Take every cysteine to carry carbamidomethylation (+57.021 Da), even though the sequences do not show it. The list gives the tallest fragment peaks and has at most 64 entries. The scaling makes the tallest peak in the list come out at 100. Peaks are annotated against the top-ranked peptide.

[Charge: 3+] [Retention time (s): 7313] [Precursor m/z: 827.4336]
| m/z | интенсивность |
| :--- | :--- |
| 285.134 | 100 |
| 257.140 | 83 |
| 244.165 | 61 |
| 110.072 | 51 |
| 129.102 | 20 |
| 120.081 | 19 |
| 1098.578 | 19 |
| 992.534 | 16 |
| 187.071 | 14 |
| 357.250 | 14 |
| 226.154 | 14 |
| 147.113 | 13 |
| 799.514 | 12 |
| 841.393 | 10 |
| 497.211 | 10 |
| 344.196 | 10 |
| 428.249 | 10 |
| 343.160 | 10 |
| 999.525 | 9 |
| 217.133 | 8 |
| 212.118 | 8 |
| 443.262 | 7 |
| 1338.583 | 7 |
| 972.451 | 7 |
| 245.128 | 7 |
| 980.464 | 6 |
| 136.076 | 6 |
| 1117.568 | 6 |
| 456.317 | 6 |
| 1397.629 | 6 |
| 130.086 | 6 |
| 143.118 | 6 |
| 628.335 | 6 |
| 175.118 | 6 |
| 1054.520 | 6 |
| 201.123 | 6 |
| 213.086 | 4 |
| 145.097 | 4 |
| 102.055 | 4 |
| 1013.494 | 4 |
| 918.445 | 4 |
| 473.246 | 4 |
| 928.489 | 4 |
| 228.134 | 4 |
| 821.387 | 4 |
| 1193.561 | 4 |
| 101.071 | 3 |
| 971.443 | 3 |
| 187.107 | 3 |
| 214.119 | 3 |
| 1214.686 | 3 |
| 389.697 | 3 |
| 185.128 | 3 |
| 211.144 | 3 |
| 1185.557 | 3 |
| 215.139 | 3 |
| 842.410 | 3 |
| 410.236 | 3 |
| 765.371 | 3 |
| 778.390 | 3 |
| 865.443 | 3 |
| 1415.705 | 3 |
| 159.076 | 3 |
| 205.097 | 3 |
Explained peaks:
mz,ion
101.071,imm Q
102.055,imm E
110.072,imm H
120.081,imm F
129.102,y1-H2O+
130.086,y1-NH3+
147.113,y1+
159.076,internal AS
185.128,internal LA
211.144,internal PL
213.086,internal PD
217.133,internal FP-CO
226.154,y2-H2O+
244.165,y2+
245.128,internal FP
257.140,a2+
285.134,b2+
344.196,internal PFV
357.250,y3+
389.697,b7++
443.262,internal PFVV
456.317,y4+
497.211,b4+
778.390,b7+
799.514,y7+
841.393,b15++
992.534,y18++
1098.578,y20++
Top candidate: HFPDPLASSEKENTQPFVVLPK
Estimated probability: 90%
Molecular formula: C114H174N28O34
Precursor error: +1.7 ppm
Bond coverage: 8 of 21
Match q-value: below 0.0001
Protein match: Protein Niban 1 (NIBAN1, Q9BZQ8)
Protein's organism: Homo sapiens
Neutral mass: 2479.279 Da
Residues the ladder does not order: H1-F2, P3-D4, P5-A7, S8-Q15, P16-V18

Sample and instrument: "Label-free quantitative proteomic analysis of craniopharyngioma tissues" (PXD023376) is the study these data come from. This one is from Homo sapiens. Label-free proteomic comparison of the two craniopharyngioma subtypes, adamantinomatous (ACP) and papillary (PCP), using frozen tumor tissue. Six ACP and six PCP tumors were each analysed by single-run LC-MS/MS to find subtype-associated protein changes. Frozen tumor tissue digested with trypsin; label-free nanoLC-MS/MS on Ultimate 3000 RSLC with EASY-Spray C18 50 cm column coupled to Q Exactive Plus, data-dependent top-15 HCD acquisition. Experimental condition: material: tumor tissue; clinical group: papillary craniopharyngioma. The digest was prepared with trypsin. Setup: Q Exactive Plus, HCD.